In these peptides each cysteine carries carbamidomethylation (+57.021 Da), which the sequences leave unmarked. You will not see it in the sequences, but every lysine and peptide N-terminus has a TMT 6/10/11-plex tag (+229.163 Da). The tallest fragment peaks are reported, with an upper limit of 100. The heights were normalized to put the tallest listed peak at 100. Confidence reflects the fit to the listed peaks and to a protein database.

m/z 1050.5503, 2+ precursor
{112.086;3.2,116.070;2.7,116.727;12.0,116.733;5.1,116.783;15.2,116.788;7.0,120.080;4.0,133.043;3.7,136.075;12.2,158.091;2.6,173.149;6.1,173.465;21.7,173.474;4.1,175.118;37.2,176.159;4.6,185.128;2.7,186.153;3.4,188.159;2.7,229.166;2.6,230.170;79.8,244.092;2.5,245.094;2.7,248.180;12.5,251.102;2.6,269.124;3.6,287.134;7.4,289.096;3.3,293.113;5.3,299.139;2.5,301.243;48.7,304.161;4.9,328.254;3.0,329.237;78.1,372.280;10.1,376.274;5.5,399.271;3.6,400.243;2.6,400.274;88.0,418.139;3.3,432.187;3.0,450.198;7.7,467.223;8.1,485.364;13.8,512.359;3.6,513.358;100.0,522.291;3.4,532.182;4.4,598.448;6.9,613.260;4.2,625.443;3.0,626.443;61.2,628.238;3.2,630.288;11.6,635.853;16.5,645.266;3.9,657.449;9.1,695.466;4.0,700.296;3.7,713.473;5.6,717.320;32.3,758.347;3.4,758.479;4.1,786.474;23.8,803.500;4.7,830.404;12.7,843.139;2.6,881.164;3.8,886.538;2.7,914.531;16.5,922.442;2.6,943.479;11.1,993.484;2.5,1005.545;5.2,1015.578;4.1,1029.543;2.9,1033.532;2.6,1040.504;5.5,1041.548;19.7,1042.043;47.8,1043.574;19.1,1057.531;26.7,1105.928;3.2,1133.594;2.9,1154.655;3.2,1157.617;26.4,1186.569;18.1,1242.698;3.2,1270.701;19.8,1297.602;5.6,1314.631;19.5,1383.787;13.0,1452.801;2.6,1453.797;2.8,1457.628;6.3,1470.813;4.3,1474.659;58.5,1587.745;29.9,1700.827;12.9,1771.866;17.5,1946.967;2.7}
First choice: VALICQENLISYYER - near certain, 99%
Molecular formula: C91[13C]4H151N22[15N]O28S | Calculated mass: 2099.0924 Da | Precursor error: -3.0 ppm | Backbone bonds with an ion: 14 of 14 | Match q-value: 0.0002 | From protein: Arylalkylamine N-acetyltransferase-like protein (CTHT_0029640, G0S8E9) | Residues: 292-306 | Neutral mass: 2099.086 Da | Residues whose order the peaks leave open: none
Peak assignments: 513.358: b3 | 400.274: b2 | 230.170: intact tag | 329.237: b1 | 626.443: b4 | 1474.659: y11 | 301.243: a1 | 1042.043: parent-NH3++ | 175.118: y1 | 717.320: y5 | 1587.745: y12 | 1057.531: y8 | 1157.617: b8 | 786.474: b5 | 1270.701: b9 | 1041.548: parent-H2O++ | 1314.631: y10 | 1043.574: b7 | 1186.569: y9 | 1771.866: y14 | 914.531: b6 | 485.364: a3 | 1383.787: b10 | 1700.827: y13 | 830.404: y6 | 136.075: Y immonium | 630.288: y4 | 943.479: y7 | 372.280: a2 | 467.223: y3 | 450.198: y3-NH3 | 287.134: y2-NH3 | 598.448: a4 | 1457.628: y11-NH3 | 1297.602: y10-NH3 | 1040.504: y8-NH3 | 293.113: internal-YE | 304.161: y2 | 532.182: internal-CQEN | 1470.813: b11 | 613.260: y4-NH3 | 758.479: a5 | 1015.578: a7 | 700.296: y5-NH3 | 133.043: C(cam) immonium | 289.096: internal-CQ | 418.139: internal-CQE | 112.086: R-NH3 immonium | 1242.698: a9 | 1453.797: b11-NH3 | 886.538: a6 | 185.128: internal-AL | 158.091: y1-NH3 | 251.102: internal-SY | 1452.801: b11-H2O | 244.092: internal-EN

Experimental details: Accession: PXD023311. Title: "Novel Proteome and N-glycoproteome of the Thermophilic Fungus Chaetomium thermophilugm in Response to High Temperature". The specimen is from Thermochaetoides thermophila. Conditions of this sample: strain: CGMCC 3.17990; material: mycelium; medium: CCM medium; time: 3 days growth; temperature: 30, 50 and 55 °C mixed in one TMT set; fraction: 9. The digest was prepared with trypsin. Fragment spectra were generated by HCD and measured on Q Exactive Plus.